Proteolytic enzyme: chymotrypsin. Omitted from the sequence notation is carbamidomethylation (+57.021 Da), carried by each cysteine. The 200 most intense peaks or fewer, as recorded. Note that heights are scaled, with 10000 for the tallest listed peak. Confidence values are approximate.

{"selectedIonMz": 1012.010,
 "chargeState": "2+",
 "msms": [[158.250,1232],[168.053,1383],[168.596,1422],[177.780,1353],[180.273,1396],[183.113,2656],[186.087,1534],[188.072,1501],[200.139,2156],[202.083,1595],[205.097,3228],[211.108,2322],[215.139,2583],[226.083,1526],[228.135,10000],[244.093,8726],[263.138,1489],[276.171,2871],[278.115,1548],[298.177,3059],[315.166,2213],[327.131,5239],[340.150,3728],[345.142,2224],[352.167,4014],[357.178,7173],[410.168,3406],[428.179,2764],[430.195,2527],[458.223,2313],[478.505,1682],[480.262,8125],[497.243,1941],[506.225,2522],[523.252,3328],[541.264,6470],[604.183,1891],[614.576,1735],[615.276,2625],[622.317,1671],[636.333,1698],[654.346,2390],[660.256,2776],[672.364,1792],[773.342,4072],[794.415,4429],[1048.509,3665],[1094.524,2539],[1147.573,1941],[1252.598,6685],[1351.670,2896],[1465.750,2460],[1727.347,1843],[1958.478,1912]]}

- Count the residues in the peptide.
  18 residues in total.

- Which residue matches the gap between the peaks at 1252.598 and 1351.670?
  The separation is 99.072, consistent with valine (V) at residue mass 99.068.

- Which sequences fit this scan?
  LNETTIVSAGQDSNIKFW - 99%

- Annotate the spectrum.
  228.14 b(2)
244.09 internal-NE
480.26 y(3)
357.18 b(3)
1252.60 y(11)
541.26 b(5)-18
327.13 internal-NET-18
794.42 y(6)
352.17 y(2)
340.15 b(3)-17
205.10 y(1)
1351.67 y(12)
276.17 internal-KF
215.14 internal-TI
1094.52 y(9)
430.20 internal-DSNI
654.35 b(6)-18
211.11 b(2)-17
458.22 b(4)
345.14 internal-NET
315.17 internal-SNI
200.14 a(2)
1147.57 y(10)-18
672.36 b(6)
202.08 internal-SN
186.09 internal-GQ
226.08 internal-NE-18

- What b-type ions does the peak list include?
  b2, b3, b4 and b6.